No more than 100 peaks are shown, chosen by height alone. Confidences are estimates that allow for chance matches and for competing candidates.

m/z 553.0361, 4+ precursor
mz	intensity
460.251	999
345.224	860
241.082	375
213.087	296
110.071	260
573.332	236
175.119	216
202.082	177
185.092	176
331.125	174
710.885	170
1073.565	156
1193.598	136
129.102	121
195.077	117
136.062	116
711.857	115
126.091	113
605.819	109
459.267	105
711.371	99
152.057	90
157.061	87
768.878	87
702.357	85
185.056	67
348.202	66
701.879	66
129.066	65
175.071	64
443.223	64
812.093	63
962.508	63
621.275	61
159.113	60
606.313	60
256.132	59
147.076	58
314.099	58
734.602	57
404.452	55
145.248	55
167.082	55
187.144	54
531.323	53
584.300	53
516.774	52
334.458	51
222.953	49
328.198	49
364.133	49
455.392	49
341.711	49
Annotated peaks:
y1 +R: 175.119
y9: 1073.565
y10^2+ +H: 605.819
b3 +NTD: 331.125
b8^2+: 443.223
y10-17: 1193.598
b3-17: 314.099
b6-18^2+: 348.202
imm. H: 110.071
Plausible peptides:
1. NTDIRIGDIHLRDNCPVTR with an M+1 precursor | 0.50
2. NTDIRIGDIHLRDN[+0.9840]CPVTR | 0.15
The 1 Da shift has two readings: isotope or deamidation.

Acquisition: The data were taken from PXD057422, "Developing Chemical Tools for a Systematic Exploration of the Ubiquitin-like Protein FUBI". Taxon: Homo sapiens. Conditions of this sample: strain: HEK293T; material: cell lysate pulldown; extract: neutravidin affinity pulldown. Digestion: trypsin. The instrument used was Orbitrap Exploris 480. Note that fragments of known charge are reported as if singly charged.